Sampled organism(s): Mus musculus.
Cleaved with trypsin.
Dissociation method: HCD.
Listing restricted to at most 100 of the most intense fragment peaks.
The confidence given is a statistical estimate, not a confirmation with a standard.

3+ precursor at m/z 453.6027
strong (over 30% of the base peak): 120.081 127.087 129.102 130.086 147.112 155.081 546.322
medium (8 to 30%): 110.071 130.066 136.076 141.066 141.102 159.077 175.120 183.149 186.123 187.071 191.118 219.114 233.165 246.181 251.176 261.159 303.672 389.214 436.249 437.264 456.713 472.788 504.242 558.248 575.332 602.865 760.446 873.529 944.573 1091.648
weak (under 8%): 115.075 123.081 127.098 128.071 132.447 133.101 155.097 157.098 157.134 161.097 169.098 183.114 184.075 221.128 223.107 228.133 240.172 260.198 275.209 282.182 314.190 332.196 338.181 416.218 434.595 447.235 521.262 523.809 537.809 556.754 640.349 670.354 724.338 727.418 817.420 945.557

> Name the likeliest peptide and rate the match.
GPIFALK(cam)WNKK
Assignment confidence: 90%

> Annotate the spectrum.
{"120.081": "immonium F", "127.087": "a2", "129.102": "y1-H2O", "130.086": "y1-NH3", "147.112": "y1", "155.081": "b2", "191.118": "int. FA-CO", "219.114": "int. FA", "233.165": "int. IF-CO", "240.172": "a3", "261.159": "int. IF", "275.209": "y2", "332.196": "int. IFA", "434.595": "y10+++", "437.264": "y6++", "472.788": "y7++", "537.809": "y8-NH3++", "546.322": "y8++", "575.332": "y4", "602.865": "y9++", "760.446": "y5", "873.529": "y6", "944.573": "y7", "1091.648": "y8"}